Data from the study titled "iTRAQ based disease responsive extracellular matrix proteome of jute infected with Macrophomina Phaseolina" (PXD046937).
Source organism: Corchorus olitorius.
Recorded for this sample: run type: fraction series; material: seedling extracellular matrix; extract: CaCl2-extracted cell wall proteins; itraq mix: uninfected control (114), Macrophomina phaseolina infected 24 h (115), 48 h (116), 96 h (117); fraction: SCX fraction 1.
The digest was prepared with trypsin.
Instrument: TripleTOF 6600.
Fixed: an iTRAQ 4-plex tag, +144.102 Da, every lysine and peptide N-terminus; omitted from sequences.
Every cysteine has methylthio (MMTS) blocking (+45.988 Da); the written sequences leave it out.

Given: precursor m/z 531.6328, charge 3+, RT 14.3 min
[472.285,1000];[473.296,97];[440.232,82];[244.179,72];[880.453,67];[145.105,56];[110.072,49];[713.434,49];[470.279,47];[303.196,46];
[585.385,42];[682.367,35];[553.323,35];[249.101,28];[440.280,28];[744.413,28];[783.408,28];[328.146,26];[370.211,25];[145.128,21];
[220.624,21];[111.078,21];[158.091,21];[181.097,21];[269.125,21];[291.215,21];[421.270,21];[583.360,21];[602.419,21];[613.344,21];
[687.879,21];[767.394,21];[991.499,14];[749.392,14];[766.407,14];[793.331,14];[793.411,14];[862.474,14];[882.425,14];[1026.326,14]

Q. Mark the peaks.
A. 440.232 y3; 220.624 y3++; 553.323 y4; 682.367 y5; 783.408 y6; 880.453 y7; 244.179 b1; 472.285 b3; 713.434 b5; 158.091 y1-NH3; 991.499 y8-NH3; 110.072 imm H

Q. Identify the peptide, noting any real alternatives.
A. VLDIQPTEIHQR
Estimated confidence: firm, 99%

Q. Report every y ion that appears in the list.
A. y3, y4, y5, y6 and y7.

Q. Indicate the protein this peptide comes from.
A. fructose-bisphosphatase (COLO4_14651, A0A1R3JRM5), residues 368 to 379.

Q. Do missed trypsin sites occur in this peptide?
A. No missed cleavages.

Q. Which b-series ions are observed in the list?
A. b1, b3 and b5.